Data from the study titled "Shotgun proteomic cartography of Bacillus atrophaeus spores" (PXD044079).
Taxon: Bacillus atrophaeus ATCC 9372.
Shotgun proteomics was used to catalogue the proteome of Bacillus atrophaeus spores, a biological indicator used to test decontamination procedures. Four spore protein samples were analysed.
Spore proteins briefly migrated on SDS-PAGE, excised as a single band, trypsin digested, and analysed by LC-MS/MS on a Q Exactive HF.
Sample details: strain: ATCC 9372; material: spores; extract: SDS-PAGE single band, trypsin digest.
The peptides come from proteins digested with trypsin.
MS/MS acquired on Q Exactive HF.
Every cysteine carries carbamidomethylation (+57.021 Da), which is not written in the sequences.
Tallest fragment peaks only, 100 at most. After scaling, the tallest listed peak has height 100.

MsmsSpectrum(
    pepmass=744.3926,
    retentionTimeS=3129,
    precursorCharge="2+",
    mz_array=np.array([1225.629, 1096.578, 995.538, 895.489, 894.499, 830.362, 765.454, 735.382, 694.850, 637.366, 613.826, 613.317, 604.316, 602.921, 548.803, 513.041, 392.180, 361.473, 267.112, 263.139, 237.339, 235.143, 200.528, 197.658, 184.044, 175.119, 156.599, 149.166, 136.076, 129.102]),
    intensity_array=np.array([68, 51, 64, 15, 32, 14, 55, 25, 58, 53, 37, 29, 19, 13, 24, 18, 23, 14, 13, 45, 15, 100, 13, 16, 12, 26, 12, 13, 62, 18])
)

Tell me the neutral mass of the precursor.
The neutral mass is 1486.771 Da, from (m/z − 1.00728) × 2.

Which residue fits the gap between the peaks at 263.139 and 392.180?
The gap amounts to 129.041; the matching residue is glutamate (E) at residue mass 129.043.

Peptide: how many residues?
Its length is 12 residues.

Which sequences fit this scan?
VYETTEKYSVLR (99%)

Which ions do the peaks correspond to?
175.12 y(1)
637.37 y(5)
765.45 y(6)
894.50 y(7)
995.54 y(8)
1096.58 y(9)
548.80 y(9) 2+
1225.63 y(10)
613.32 y(10) 2+
694.85 y(11) 2+
263.14 b(2)
392.18 b(3)
604.32 y(10)-H2O 2+
235.14 a(2)
735.38 p-H2O 2+
136.08 imm Y

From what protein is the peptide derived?
GTPase Der (engA, A0ABN3ZB85), residues 239 to 250.

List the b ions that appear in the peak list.
b2 and b3.